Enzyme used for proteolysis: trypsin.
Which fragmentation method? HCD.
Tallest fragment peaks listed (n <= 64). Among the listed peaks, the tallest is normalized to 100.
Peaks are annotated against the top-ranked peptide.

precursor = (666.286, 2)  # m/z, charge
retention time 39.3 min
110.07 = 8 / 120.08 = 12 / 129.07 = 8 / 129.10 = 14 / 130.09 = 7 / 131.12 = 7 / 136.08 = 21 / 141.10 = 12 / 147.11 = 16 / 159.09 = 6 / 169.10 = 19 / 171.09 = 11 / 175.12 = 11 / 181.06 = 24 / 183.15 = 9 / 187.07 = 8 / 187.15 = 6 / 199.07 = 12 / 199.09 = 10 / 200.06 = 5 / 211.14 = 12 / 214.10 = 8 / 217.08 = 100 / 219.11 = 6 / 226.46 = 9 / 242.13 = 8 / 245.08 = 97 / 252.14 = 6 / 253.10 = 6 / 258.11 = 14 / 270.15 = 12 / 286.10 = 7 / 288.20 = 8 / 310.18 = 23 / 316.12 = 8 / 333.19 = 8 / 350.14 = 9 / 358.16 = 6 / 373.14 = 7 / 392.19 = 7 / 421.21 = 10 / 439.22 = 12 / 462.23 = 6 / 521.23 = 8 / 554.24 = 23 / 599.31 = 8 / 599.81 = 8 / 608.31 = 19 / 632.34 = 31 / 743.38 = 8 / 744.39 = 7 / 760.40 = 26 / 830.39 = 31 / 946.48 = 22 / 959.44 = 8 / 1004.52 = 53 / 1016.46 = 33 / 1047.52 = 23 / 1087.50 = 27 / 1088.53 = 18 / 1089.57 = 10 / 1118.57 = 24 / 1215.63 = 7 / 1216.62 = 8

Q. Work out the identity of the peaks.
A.
  129.07 internal AG
  129.10 y1-18
  130.09 y1-17
  136.08 immonium Y
  147.11 y1
  187.07 internal GE
  217.08 a2
  245.08 b2
  258.11 internal EAG
  310.18 y2
  316.12 b3
  350.14 internal GEY
  358.16 internal LDE
  373.14 b4
  392.19 internal YLD
  421.21 y3-18
  439.22 y3
  521.23 internal EYLD
  554.24 y4
  830.39 y6
  959.44 y7
  1016.46 y8
  1087.50 y9

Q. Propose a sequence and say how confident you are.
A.
#1 DEAGEYLDEYK (99%)
Looks chimeric with: IPATWQGIEASR (2+), giving y1 175.12, b2 211.14, y3 333.19, y4 462.23, y6 632.34, y7 760.40, y8 946.48, y9 1047.52, y10 1118.57